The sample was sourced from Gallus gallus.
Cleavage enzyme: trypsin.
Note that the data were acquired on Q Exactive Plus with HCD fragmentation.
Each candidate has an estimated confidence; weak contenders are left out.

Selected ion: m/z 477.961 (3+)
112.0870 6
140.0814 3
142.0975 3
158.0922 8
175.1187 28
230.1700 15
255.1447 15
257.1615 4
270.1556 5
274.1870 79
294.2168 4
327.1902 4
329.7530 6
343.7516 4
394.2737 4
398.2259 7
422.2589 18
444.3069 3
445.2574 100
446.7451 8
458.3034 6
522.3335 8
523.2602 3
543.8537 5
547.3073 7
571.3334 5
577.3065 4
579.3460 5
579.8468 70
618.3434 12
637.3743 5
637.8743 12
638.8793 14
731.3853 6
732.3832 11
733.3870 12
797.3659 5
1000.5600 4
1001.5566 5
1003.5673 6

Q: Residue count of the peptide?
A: A total of 8 residues.

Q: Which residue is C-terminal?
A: Arginine, R.

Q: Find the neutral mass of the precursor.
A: Subtract 1.00728 from the m/z and multiply the result by 3: 1430.861 Da.

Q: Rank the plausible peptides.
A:
  (tmt)-K(tmt)VTQQDVR, 0.99

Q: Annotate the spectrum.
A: {"175.1187": "y1 +R", "274.1870": "y2 +V", "294.2168": "b1++ +(tmt)-K(tmt)", "343.7516": "b2++ +V", "394.2737": "b3++ +T", "458.3034": "b4++ +Q", "522.3335": "b5++ +Q", "579.8468": "b6++ +D", "158.0922": "y1-NH3", "257.1615": "y2-NH3", "571.3334": "b6-NH3++", "112.0870": "Imm-R-NH3", "230.1700": "whole tag"}